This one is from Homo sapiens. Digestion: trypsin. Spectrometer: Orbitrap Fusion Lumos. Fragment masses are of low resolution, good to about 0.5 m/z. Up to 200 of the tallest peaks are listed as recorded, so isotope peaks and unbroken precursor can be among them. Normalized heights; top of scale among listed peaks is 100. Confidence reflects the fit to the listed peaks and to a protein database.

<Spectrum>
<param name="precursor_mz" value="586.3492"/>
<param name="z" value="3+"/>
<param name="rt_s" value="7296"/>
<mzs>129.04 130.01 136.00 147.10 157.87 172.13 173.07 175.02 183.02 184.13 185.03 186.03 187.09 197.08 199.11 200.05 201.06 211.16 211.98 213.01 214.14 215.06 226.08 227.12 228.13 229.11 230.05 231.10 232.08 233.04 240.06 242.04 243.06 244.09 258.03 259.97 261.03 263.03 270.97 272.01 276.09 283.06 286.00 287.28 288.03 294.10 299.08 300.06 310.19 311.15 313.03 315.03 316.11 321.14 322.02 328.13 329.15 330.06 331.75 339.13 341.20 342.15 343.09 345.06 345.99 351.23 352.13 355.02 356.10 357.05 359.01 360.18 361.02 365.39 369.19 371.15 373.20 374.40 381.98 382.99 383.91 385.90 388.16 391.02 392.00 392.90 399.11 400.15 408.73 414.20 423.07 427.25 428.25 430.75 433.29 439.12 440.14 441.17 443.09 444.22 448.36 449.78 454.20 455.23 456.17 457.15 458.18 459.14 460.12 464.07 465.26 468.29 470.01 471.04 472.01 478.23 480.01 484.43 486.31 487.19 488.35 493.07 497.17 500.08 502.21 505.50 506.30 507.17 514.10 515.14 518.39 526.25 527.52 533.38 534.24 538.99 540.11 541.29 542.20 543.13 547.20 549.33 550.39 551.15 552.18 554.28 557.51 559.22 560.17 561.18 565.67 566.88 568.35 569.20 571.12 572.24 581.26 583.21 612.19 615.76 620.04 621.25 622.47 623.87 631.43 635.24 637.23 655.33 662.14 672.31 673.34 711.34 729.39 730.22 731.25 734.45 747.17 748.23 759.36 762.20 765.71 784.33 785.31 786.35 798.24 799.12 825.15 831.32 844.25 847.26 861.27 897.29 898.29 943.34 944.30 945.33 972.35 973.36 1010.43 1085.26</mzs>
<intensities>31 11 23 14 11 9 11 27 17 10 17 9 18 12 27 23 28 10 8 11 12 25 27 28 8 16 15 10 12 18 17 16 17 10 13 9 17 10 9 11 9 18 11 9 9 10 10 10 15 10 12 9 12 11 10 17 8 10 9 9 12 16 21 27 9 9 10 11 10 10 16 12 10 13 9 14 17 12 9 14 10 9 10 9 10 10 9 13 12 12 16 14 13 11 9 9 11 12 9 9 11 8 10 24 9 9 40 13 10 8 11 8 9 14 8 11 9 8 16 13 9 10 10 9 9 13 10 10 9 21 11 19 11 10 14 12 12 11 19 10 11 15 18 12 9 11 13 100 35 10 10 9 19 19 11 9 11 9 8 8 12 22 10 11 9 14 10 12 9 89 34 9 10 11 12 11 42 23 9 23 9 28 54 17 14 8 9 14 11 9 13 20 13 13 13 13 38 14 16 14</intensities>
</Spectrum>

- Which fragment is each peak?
  175.02: y1
232.08: y2
345.06: y3
458.18: y4
559.22: y5
672.31: y6
785.31: y7
1010.43: y9
242.04: b2
343.09: b3
747.17: b6
972.35: b8
459.14: y4 iso1
560.17: y5 iso1
673.34: y6 iso1
748.23: b6 iso1
786.35: y7 iso1
973.36: b8 iso1

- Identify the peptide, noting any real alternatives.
  IKTQEFPQILTLIGR (firm)

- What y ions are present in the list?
  y1, y2, y3, y4, y5, y6, y7 and y9.

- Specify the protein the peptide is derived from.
  Endoplasmic reticulum aminopeptidase 1 (ERAP1, Q9NZ08), residues 827 to 841.

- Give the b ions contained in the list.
  b2, b3, b6 and b8.

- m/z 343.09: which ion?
  The signal at m/z 343.09 is annotated b3: the first 3 residues (IKT), charge 1+.